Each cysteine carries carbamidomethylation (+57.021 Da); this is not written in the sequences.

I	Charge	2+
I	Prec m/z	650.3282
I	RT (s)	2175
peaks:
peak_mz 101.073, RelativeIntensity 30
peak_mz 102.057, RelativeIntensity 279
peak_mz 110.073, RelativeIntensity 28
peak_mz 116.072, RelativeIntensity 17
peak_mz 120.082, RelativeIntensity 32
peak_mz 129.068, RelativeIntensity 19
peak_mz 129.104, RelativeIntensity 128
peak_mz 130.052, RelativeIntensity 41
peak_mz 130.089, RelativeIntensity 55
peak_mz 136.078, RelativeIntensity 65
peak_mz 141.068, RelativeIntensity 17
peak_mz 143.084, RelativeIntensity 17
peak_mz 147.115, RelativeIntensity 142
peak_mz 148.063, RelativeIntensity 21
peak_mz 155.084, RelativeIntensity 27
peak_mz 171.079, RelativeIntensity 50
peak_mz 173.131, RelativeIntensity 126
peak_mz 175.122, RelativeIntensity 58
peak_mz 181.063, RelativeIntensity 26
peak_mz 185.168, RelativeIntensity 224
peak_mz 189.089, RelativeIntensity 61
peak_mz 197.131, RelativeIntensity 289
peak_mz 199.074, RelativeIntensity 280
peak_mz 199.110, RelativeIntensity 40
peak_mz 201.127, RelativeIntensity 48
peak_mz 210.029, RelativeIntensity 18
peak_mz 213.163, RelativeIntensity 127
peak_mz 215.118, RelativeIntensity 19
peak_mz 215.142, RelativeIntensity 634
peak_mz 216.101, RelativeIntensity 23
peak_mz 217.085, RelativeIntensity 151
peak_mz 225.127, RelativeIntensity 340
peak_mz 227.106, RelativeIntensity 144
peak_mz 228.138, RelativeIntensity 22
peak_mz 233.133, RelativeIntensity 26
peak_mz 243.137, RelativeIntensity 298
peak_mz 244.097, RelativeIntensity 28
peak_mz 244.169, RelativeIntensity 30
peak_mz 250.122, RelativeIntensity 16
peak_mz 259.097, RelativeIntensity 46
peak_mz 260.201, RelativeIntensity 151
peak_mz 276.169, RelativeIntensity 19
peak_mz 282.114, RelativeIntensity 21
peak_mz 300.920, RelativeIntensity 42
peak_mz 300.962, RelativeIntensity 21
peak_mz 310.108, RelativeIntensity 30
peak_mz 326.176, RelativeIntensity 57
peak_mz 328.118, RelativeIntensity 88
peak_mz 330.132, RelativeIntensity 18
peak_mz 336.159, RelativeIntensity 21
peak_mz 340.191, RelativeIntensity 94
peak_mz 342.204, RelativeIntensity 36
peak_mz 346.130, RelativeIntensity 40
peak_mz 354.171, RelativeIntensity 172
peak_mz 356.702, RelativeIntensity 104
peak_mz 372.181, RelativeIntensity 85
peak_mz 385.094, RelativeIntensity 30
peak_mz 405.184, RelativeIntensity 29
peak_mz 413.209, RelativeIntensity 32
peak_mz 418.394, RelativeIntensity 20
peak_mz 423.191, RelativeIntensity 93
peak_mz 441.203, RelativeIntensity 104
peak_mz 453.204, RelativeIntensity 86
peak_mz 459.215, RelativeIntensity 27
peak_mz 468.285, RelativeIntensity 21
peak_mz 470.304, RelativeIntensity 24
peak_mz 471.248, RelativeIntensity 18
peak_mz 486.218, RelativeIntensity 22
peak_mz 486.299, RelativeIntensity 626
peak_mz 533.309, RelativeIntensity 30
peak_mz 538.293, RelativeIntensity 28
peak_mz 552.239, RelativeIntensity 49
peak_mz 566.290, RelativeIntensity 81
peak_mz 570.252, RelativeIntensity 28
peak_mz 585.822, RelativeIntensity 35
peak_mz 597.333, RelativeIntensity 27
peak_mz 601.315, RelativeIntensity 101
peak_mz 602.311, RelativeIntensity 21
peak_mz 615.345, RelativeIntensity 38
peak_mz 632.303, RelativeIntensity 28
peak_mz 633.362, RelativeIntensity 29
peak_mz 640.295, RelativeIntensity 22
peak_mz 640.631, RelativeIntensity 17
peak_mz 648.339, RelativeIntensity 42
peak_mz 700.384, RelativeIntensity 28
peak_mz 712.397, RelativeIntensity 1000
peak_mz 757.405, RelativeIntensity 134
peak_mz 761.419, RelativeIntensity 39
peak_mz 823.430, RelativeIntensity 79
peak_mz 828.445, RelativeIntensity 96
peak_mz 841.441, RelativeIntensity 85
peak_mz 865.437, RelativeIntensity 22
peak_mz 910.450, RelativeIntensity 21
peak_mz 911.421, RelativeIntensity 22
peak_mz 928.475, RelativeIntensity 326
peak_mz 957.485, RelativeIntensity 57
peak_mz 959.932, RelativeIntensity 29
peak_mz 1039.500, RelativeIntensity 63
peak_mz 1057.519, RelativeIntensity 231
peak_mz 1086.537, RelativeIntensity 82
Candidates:
- ELESEPEPEIK: firm
Mods: none | Calculated monoisotopic mass: 1298.6242 Da | Mass error: +13.6 ppm | Share of listed intensity explained: 68% | Source protein: Na+/H+ antiporter (nhaK, A0A1D2LCE9) | Species: Brochothrix thermosphacta | Residues whose order the peaks leave open: E1-L2
What each peak is: a1+ 102.06 | y1-H2O+ 129.10 | y1-NH3+ 130.09 | y1+ 147.12 | int(ES-CO) 189.09 | int(ES-H2O) 199.07 | int(EP-CO) 199.11 | a2+ 215.14 | int(ES) 217.09 | b2-H2O+ 225.13 | int(EP) 227.11 | b2+ 243.14 | y2+ 260.20 | int(ESE-H2O) 328.12 | int(PEI) 340.19 | int(ESE) 346.13 | b3-H2O+ 354.17 | y6++ 356.70 | b3+ 372.18 | b4-H2O+ 441.20 | int(EPEP) 453.20 | b4+ 459.22 | y4-H2O+ 468.29 | y4+ 486.30 | int(PEPEI) 566.29 | b5-H2O+ 570.25 | y5-H2O+ 597.33 | y5+ 615.35 | y6+ 712.40 | y7-H2O+ 823.43 | y7+ 841.44 | b8+ 911.42 | y8+ 928.48 | y9-H2O+ 1039.50 | y9+ 1057.52

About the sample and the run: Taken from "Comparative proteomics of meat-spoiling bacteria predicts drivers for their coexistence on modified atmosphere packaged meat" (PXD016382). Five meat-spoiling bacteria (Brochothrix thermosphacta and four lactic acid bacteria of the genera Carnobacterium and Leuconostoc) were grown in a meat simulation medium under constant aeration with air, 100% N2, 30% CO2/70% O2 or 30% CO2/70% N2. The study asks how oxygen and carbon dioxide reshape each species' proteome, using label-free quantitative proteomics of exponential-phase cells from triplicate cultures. The sample: material: bacterial cells; medium: meat simulation medium; time: exponential growth phase. Enzyme used for proteolysis: trypsin. Data were collected with HCD fragmentation on Q Exactive HF-X.